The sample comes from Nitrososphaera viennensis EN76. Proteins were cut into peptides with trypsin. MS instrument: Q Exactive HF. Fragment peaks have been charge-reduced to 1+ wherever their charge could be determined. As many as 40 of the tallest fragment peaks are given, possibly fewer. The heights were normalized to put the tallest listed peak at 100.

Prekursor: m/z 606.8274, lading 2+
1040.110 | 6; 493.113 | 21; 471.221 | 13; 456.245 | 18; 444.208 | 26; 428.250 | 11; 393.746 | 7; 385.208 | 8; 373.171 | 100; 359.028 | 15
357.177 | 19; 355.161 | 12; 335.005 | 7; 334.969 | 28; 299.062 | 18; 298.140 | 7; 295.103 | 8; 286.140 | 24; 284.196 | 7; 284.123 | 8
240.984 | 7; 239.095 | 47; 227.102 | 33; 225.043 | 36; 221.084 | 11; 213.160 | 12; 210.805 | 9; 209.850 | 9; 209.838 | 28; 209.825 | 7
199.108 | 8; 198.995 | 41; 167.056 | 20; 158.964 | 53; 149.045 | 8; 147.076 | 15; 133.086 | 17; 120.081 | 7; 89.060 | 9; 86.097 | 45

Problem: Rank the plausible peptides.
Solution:
* GDLVAISIAPEGA [99%]

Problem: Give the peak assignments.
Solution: 373.171 y4, 86.097 imm(L/I), 444.208 y5, 286.140 b3, 456.245 b5, 147.076 y2, 355.161 y4-H2O, 428.250 a5, 284.123 internal-PEG, 385.208 b4, 284.196 internal-LVA, 298.140 internal-APE

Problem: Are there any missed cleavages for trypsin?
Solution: No.

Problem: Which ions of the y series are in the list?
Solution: y2, y4 and y5.

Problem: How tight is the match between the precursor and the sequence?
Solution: Calculated m/z: 606.8272; error: +0.4 ppm.

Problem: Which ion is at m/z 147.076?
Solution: The peak at m/z 147.076 is y2: the last 2 residues (GA), charge 1+.